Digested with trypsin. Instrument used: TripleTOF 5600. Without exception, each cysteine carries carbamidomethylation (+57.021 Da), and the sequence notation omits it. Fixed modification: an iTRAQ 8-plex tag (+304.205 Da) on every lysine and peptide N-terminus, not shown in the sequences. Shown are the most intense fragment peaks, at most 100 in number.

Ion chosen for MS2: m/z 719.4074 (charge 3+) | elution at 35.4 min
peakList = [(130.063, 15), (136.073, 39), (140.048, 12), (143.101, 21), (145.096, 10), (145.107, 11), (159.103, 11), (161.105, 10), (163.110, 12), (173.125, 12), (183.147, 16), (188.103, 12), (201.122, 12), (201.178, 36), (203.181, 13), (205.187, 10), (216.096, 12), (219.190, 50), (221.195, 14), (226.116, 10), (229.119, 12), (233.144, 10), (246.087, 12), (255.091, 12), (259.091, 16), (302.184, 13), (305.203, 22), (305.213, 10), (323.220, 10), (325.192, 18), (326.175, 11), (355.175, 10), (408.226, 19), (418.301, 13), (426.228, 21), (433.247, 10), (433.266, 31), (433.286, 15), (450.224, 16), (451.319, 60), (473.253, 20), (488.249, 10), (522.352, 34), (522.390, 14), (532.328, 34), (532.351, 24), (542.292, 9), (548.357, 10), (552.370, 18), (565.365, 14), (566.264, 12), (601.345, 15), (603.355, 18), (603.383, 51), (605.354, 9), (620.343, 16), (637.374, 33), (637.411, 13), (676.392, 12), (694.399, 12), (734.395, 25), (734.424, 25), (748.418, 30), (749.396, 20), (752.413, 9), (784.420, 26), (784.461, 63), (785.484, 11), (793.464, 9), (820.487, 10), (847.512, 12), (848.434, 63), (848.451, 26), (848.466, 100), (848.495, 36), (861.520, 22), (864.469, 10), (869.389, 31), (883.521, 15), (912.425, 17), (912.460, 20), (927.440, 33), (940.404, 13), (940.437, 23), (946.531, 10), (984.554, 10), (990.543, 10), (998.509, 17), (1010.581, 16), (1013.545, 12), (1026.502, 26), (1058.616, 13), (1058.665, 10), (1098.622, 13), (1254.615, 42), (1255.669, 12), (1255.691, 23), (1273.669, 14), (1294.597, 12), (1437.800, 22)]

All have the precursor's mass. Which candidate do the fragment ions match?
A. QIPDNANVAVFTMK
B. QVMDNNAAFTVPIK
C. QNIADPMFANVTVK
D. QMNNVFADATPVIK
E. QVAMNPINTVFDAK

Candidate E: QVAMNPINTVFDAK.

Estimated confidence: 99%
Explained peaks: cleaved tag (305.21), b1 (433.27), y1 (451.32), y2 (522.35), y12^3+ (542.29), b3 (603.38), y3 (637.37), b4 (734.42), y4 (784.46), b5 (848.47), y5 (883.52), y6 (984.55), b7 (1058.62), y7 (1098.62), b9-H2O (1255.67), b9 (1273.67)